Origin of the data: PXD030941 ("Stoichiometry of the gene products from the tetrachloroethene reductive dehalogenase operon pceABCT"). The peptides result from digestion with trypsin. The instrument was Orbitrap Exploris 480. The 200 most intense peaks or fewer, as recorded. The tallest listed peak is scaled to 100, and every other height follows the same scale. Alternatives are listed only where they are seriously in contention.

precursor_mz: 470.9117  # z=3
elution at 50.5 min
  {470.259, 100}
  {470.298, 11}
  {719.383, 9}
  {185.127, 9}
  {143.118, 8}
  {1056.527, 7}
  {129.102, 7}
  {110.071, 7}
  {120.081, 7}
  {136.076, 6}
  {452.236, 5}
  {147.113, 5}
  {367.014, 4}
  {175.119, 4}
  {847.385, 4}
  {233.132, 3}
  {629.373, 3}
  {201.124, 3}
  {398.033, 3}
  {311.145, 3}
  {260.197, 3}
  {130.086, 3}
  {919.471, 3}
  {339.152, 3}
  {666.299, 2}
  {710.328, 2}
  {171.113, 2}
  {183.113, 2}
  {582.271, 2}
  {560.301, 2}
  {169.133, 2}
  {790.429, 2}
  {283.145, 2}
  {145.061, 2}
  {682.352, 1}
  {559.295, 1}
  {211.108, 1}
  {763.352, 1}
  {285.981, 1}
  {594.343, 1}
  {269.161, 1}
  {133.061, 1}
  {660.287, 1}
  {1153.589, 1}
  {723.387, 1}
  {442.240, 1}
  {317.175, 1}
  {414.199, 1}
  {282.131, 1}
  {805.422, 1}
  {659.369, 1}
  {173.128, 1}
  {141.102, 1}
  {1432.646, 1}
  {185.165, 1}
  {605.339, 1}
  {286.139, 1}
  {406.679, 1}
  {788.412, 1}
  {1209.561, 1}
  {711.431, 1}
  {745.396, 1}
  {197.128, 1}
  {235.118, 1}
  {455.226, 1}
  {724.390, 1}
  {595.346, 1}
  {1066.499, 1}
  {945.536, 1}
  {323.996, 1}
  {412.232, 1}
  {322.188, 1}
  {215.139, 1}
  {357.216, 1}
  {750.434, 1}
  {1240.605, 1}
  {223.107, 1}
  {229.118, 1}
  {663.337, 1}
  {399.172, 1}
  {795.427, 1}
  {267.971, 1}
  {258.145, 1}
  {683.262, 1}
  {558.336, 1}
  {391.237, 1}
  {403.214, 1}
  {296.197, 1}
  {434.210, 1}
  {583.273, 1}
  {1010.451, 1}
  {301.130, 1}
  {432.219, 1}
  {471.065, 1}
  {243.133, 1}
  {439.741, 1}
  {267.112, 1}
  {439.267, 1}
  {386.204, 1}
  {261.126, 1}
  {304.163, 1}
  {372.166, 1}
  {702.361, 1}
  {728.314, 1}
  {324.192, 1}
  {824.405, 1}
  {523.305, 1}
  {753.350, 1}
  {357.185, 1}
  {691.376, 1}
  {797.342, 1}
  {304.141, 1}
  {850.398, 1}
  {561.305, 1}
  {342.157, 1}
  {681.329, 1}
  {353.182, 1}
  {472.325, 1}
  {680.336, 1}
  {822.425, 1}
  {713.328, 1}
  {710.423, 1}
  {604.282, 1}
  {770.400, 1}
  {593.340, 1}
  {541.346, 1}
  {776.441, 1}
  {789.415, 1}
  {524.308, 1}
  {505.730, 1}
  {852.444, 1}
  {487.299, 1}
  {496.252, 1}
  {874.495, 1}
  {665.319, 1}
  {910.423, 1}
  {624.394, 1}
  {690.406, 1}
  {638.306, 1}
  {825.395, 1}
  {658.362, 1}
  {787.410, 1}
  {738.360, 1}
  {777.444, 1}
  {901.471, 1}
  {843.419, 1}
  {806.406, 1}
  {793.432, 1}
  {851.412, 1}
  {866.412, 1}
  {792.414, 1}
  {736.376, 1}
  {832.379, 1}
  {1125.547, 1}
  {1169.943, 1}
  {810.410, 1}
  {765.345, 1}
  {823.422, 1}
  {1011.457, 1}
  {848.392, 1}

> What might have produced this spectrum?
GLSPHEVYHMIK (0.99)

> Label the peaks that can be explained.
110.07 is immonium H | 129.10 is y1-H2O | 130.09 is y1-NH3 | 136.08 is immonium Y | 143.12 is a2 | 147.11 is y1 | 171.11 is b2 | 258.15 is b3 | 260.20 is y2 | 391.24 is y3 | 702.36 is b7-H2O | 763.35 is int. PHEVYH | 790.43 is y6 | 919.47 is y7 | 1056.53 is y8 | 1153.59 is y9 | 1240.61 is y10

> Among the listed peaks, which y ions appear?
y1, y2, y3, y6, y7, y8, y9 and y10.

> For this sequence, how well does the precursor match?
+0.5 ppm, based on a calculated m/z of 470.9115.

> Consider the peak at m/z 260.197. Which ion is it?
The ion y2 accounts for m/z 260.197: the last 2 residues (IK), charge 1+.

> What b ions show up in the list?
b2 and b3.